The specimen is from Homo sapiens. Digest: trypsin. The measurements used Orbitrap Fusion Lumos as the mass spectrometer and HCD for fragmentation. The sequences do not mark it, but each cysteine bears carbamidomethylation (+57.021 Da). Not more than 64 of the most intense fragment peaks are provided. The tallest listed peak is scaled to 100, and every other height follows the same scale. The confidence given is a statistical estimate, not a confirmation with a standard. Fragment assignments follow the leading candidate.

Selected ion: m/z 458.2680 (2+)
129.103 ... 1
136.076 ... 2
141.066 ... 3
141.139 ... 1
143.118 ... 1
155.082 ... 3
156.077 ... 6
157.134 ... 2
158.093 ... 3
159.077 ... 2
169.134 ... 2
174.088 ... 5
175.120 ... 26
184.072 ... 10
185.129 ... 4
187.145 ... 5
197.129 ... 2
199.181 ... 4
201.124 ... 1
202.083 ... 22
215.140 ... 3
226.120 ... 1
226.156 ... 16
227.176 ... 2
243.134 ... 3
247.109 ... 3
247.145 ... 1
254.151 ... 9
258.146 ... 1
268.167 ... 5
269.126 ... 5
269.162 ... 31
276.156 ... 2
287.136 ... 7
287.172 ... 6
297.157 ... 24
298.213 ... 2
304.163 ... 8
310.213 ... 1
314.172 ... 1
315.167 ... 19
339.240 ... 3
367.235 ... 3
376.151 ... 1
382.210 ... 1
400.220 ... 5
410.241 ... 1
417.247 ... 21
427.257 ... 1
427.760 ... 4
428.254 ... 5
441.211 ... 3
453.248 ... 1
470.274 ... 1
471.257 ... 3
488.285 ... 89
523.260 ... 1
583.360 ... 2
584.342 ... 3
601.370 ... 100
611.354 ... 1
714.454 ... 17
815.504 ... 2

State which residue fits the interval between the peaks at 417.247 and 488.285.
Gap of 71.038 observed, consistent with residue mass 71.037 for alanine (A).

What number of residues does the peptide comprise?
8 residues long.

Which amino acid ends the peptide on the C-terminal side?
R = arginine.

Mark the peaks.
ion	m/z
y(1)	175.120
y(2)	304.163
y(3)	417.247
y(4)	488.285
y(5)	601.370
y(6)	714.454
y(7)	815.504
b(2)	202.083
b(3)	315.167
b(4)	428.254
y(1)-17	158.093
y(2)-17	287.136
y(3)-17	400.220
y(4)-18	470.274
y(4)-17	471.257
y(5)-18	583.360
y(5)-17	584.342
b(2)-18	184.072
b(3)-18	297.157
b(4)-18	410.241
a(2)	174.088
a(3)	287.172
internal LA-28	157.134
internal LA	185.129
internal TL-28	187.145
internal TL-18	197.129
internal LL-28	199.181
internal TL	215.140
internal LL	227.176
internal LE	243.134
internal LLA	298.213
internal ALE	314.172
internal LALE	427.257

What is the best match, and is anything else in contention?
[Carbamyl]-GTLLALER
Estimated confidence: 0.85
Lower-ranked matches: other 0.15